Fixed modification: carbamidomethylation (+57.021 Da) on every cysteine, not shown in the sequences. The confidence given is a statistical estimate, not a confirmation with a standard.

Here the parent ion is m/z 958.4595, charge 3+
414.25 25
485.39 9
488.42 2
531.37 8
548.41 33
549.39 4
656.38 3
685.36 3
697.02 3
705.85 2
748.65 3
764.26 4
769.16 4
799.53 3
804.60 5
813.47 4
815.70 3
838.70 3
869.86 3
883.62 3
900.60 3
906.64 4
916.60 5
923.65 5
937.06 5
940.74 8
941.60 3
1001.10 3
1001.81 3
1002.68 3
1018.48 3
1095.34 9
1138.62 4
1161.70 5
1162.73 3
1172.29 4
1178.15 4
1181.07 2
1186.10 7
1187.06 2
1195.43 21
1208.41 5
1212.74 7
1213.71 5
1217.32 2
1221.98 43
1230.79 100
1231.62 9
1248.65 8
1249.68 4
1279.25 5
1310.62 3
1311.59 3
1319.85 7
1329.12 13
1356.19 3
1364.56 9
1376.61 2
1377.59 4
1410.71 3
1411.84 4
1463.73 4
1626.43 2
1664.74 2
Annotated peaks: 414.25 = y4, 485.39 = y5, 656.38 = b12^2+, 685.36 = y7, 799.53 = y8, 813.47 = b16^2+, 883.62 = y9-17, 900.60 = y9, 937.06 = b18^2+, 1001.81 = y10, 1095.34 = b21^2+, 1138.62 = b22^2+, 1161.70 = y11, 1162.73 = y11 M+1, 1195.43 = b23^2+ or b11-17, 1212.74 = b11, 1213.71 = b11 M+1, 1221.98 = b24-18^2+ or b24-17^2+, 1230.79 = b24^2+, 1248.65 = y12, 1249.68 = y12 M+1, 1279.25 = b25^2+, 1311.59 = b12, 1364.56 = b27^2+, 1410.71 = b13, 1463.73 = y15
Best candidate: TNHQELDGSETVVSGASCTTNSLAPVAK
Assignment confidence: firm, 99%
Modified residues: only the fixed ones | Molecular formula: C117H193N35O47S | Mass error: +2.0 ppm | Bonds covered: 14 of 27 | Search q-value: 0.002 | Precursor neutral mass: 2872.357 Da | Termini: one end was not made by the enzyme | Order not fixed by the main ion series: T1-T11, S14-A16, V26-A27

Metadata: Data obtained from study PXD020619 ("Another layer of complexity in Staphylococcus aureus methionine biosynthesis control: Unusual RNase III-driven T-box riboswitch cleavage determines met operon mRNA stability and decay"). Sample origin: Staphylococcus aureus subsp. aureus str. Newman. Experimental condition: strain: Newman; material: cells; medium: chemically defined medium without methionine; treatment: methionine addition after methionine deprivation; dose: 10 mM methionine; time: 240 min after methionine addition; method: Orbitrap Elite, label-free. The proteins had been digested by trypsin. Fragmentation used: CID. Fragment masses are of low resolution, good to about 0.5 m/z.